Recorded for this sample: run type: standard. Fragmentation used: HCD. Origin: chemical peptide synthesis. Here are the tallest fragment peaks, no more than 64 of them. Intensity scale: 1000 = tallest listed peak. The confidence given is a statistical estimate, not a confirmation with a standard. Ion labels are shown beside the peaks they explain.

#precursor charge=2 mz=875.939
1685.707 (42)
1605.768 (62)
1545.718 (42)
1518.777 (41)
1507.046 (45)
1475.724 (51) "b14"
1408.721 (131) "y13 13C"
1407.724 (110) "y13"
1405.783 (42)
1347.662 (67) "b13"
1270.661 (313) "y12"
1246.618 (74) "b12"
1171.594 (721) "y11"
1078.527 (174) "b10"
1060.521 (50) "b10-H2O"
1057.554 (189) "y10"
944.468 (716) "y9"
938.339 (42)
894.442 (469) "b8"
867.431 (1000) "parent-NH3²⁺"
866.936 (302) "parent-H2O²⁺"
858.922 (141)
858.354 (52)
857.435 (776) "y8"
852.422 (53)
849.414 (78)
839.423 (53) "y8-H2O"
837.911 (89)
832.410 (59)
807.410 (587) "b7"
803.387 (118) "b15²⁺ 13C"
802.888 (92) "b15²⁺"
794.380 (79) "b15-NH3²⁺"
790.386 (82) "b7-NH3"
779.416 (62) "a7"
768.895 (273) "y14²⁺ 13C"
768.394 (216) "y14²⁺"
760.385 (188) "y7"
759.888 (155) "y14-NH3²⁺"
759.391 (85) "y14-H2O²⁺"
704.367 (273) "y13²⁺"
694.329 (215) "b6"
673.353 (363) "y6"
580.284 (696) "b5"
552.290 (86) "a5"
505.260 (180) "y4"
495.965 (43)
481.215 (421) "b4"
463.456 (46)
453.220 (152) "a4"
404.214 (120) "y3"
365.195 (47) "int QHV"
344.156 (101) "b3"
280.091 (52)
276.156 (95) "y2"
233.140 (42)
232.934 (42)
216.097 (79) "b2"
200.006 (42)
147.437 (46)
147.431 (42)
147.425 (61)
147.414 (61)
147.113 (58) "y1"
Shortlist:
1. SQQHVNLSPSPATQEK: 99%
Elemental formula: C73H119N23O27 | Share of listed intensity explained: 89% | Cleavages seen: 13 of 15